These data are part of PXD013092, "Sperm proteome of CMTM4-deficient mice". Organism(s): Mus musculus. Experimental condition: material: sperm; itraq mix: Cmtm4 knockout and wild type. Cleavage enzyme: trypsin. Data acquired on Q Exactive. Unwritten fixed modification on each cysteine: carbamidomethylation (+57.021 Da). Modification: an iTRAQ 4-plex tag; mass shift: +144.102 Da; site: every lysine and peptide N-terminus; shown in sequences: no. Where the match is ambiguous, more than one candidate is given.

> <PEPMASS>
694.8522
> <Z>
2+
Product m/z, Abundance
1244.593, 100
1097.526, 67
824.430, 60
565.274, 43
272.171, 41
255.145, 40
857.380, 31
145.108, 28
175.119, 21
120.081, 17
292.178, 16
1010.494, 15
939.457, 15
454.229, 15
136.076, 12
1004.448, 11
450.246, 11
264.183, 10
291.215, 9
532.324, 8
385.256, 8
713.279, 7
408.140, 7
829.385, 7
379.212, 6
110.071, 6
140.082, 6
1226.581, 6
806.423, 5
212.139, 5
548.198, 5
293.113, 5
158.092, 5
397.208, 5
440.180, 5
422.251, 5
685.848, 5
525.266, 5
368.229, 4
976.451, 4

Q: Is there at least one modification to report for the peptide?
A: Modifications to report: none.

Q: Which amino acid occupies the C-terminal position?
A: Arginine (R)

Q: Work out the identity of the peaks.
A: y9 at 1097.526 | y6 at 824.430 | b4 at 565.274 | y2 at 272.171 | y2-NH3 at 255.145 | b6 at 857.380 | intact tag at 145.108 | y1 at 175.119 | F immonium at 120.081 | b1 at 292.178 | y8 at 1010.494 | y7 at 939.457 | Y immonium at 136.076 | b7 at 1004.448 | b3 at 450.246 | a1 at 264.183 | y4 at 532.324 | y3 at 385.256 | internal-DEY at 408.140 | a6 at 829.385 | b2 at 379.212 | y6-H2O at 806.423 | internal-EY at 293.113 | y1-NH3 at 158.092 | internal-EYF at 440.180 | a3 at 422.251 | precursor-H2O++ at 685.848 | y3-NH3 at 368.229 | a7 at 976.451

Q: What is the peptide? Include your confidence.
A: FSADEYFIPR (very high)

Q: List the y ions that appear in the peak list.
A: y1, y2, y3, y4, y6, y7, y8 and y9.

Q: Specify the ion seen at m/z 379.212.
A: m/z 379.212 is labelled b2, which refers to the first 2 residues (FS), charge 1+.

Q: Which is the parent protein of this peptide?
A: Protein archease (Zbtb8os, Q505B7), residues 100 to 109.

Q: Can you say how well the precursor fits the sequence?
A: Compared with the calculated m/z (694.8520), the error amounts to +0.3 ppm.